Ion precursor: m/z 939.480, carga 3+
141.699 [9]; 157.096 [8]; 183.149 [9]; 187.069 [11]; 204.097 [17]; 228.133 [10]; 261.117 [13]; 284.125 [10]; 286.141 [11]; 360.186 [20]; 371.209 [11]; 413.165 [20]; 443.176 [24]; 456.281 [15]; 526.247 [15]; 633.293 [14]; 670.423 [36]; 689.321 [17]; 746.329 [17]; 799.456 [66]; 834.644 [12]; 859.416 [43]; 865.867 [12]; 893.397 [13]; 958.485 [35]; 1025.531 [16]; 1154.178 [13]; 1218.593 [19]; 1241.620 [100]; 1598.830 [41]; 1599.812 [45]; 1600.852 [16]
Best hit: KLDVTIEPSEEPLFPADELYGIVGAN
Match confidence: good
Modified residues: none
Calculated monoisotopic mass: 2815.4168 Da
Matched intensity: 59%
Bonds covered: 8 of 25
Source protein: Methylcrotonoyl-CoA carboxylase beta chain, mitochondrial (MCCC2, Q9HCC0)
Species: Homo sapiens
Neutral mass: 2815.418 Da
Residues the ladder does not order: K1-V4, T5-I6, P8-E11, P12-F14, P15-I22, A25-N26
Peak assignments: y2 at 204.097; y3 at 261.117; y4 at 360.186; y12 at 1218.593; b4 at 456.281; b6 at 670.423; b7 at 799.456; b11 at 1241.620; b14 at 1598.830; y2-NH3 at 187.069; int VG at 157.096; int VGA at 228.133; int PAD at 284.125; int PADE at 413.165; int EPSE at 443.176; int PADEL at 526.247

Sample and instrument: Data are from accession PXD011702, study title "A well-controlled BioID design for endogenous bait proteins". Derived from Homo sapiens. The study develops a BioID proximity-labelling design for endogenous p53 in which a T2A-BirA* module is knocked into the TP53 locus and a base editor converts T2A cleavage into a p53-BirA* fusion, giving isogenic control and bait populations. Endogenous-design samples are compared with forced overexpression of p53-BirA* and parental controls by label-free quantification after doxorubicin treatment, in biological triplicate. HCT116 cells, doxorubicin 1 µM and biotin 50 µM for 24 h, RIPA lysis, streptavidin bead enrichment of biotinylated proteins, on-bead trypsin digestion, label-free LC-MS/MS on Q Exactive (HCD). Recorded for this sample: strain: HCT116; material: cells; treatment: doxorubicin and biotin; dose: doxorubicin 1 µM; biotin 50 µM; time: 24 h; medium: McCoy's 5A with dialyzed FBS; extract: streptavidin enrichment of biotinylated proteins. Digestion: trypsin. Data acquired on Q Exactive. Charge deconvolution was applied to those fragments whose charge was readable.